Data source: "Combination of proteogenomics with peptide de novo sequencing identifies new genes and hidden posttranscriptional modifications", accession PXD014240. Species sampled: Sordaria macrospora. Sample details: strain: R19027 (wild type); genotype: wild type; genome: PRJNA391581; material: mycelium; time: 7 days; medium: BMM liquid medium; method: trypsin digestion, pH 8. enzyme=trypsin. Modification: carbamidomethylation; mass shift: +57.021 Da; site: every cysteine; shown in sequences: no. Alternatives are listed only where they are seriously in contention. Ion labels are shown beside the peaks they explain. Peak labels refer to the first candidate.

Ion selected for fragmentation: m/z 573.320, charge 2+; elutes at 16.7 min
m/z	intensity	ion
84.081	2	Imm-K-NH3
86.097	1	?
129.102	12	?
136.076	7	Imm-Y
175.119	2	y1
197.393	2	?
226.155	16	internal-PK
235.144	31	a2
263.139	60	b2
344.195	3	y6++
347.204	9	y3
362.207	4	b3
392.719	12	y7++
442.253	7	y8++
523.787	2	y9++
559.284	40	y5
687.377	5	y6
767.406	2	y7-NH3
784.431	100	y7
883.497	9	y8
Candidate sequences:
#1 VYVPKPDATR | secure
Calculated mass: 1144.6241 Da
Explained intensity: 96%
Bonds covered: 7 of 9
Source protein: Imidazole glycerol phosphate synthase hisHF (SMACR_06935, A0A8S8ZRT9)
Position in protein: 405-414
Taxon: Sordaria macrospora
Measured neutral mass: 1144.625 Da